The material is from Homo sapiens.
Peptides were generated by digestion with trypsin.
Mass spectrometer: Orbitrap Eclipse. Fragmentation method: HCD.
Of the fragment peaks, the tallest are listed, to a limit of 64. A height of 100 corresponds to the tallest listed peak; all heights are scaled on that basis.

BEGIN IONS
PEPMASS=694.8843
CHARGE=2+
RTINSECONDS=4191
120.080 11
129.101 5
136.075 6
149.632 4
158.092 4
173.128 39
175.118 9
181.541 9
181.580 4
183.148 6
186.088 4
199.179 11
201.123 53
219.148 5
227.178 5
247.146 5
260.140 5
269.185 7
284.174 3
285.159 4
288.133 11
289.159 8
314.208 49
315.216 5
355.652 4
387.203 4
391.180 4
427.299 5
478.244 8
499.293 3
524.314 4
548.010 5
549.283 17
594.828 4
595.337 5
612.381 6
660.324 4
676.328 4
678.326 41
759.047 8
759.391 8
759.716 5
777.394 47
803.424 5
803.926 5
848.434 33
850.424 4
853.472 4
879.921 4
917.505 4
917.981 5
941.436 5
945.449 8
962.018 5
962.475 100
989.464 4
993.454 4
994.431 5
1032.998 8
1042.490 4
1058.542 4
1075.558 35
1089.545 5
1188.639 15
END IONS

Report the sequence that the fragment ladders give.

Neutral mass 1387.754 Da (precursor m/z 694.8843, 2+).

y ions: C-terminus first, starting mass water plus a proton (19.018):
y1 175.118: +156.100 = R
y? 478.244: +303.126 = a gap, perhaps M(+15.99) + R
y? 549.283: +71.039 = A
y? 678.326: +129.043 = E
y? 777.394: +99.068 = V
y? 848.434: +71.040 = A
y? 962.475: +114.041 = N
y? 1075.558: +113.083 = L/I
y? 1188.639: +113.081 = L/I
Remaining mass between the last y ion and MH+: 200.12 = a gap, perhaps L/I + S, or T + V

Beginning at a proton (1.007), read the b ions from the N-terminus:
b2 201.123: +200.116 = a gap, perhaps L/I + S, or T + V
b3 314.208: +113.085 = L/I
b4 427.299: +113.091 = L/I
b6 612.381: +185.082 = a gap, perhaps A + N, or G + Q

Partial sequence: [200.116 Da]LLNAVEA[303.126 Da]R. Each L may be isoleucine.

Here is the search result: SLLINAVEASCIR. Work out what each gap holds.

200.116 = SL (calculated 200.116)
303.126 = SCI (calculated 303.125)
Total: 1387.749 Da calculated, 1387.754 Da from the precursor.

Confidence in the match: high
Peak identities: 962.475 is y9 | 201.123 is b2 | 314.208 is b3 | 777.394 is y7 | 678.326 is y6 | 173.128 is a2 | 1075.558 is y10 | 848.434 is y8 | 549.283 is y5 | 1188.639 is y11 | 199.179 is LL-CO internal | 175.118 is y1 | 478.244 is y4 | 759.391 is y7-H2O | 945.449 is y9-NH3 | 612.381 is b6 | 227.178 is LL internal | 427.299 is b4 | 595.337 is b6-NH3 | 285.159 is NAV internal | 1058.542 is y10-NH3 | 524.314 is b5-NH3 | 158.092 is y1-NH3 | 594.828 is y11²⁺ | 186.088 is NA internal | 660.324 is y6-H2O